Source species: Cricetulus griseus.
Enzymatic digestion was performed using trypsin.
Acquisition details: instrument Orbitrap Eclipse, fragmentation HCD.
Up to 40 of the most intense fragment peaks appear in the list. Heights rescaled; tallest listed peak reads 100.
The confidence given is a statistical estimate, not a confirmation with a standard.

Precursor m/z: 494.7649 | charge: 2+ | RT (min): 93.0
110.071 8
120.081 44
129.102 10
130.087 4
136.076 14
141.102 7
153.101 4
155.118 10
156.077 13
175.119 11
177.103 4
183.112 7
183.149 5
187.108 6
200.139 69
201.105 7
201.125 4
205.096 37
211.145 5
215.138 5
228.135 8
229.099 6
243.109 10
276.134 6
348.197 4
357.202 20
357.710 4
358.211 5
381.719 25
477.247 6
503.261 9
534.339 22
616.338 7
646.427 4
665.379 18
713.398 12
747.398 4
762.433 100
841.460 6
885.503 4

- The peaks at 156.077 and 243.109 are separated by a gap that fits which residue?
  The difference is 87.032, which corresponds to serine (S), residue mass 87.032.

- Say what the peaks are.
  immonium F = 120.08 | b2+ = 205.10 | y6++ = 357.20 | y1+ = 156.08 | y6+ = 713.40 | y2+ = 243.11 | y4+ = 503.26 | immonium H = 110.07 | y8+ = 841.46 | b3+ = 276.13 | PLF internal = 358.21 | y6-H2O++ = 348.20 | a2+ = 177.10

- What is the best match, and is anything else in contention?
  FGAPLFLSH [0.99]

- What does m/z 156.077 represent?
  Assignment for m/z 156.077: y1+, i.e. the last residue (H), charge 1+.

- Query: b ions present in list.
  b2 and b3.

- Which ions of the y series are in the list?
  y1, y2, y4, y6 and y8.

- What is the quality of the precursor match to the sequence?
  Expected m/z 494.7662; deviation -2.6 ppm.